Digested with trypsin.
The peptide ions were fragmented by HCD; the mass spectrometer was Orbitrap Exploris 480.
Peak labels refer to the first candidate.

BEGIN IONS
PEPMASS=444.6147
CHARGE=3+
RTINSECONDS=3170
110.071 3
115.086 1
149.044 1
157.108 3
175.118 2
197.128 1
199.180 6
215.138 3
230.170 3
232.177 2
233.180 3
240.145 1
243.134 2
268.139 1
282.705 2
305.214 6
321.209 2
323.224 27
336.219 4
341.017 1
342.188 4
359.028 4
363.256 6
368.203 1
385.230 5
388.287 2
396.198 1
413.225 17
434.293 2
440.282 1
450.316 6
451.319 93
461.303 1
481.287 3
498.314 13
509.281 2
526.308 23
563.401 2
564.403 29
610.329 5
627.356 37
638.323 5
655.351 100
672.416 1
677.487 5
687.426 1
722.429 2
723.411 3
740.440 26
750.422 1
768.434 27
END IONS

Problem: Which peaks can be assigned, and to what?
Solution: y1 +K[+304.2071] at 451.319, y2 +I at 564.403, y2++ at 282.705, y3 +L at 677.487, b3 +RQG at 342.188, b4 +A at 413.225, b5 +L at 526.308, b6 +E at 655.351, b7 +L at 768.434, y1-NH3 at 434.293, b2-NH3 at 268.139, b4-NH3 at 396.198, b5-NH3 at 509.281, b6-NH3 at 638.323, b7-H2O at 750.422, a4 at 385.230, a5 at 498.314, a6 at 627.356, a7 at 740.440, int LE-CO at 215.138, int LE at 243.134, whole tag at 305.214

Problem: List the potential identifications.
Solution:
* RQGALELIK[+304.2071] - very high

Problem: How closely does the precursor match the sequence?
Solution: The theoretical value, m/z 444.6159, yields a relative error of -2.6 ppm.

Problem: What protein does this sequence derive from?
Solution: Complement C3 (C3, P01024), residues 1042 to 1050.

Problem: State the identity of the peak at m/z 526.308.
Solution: m/z 526.308 is labelled b5, which refers to the first 5 residues (RQGAL), charge 1+.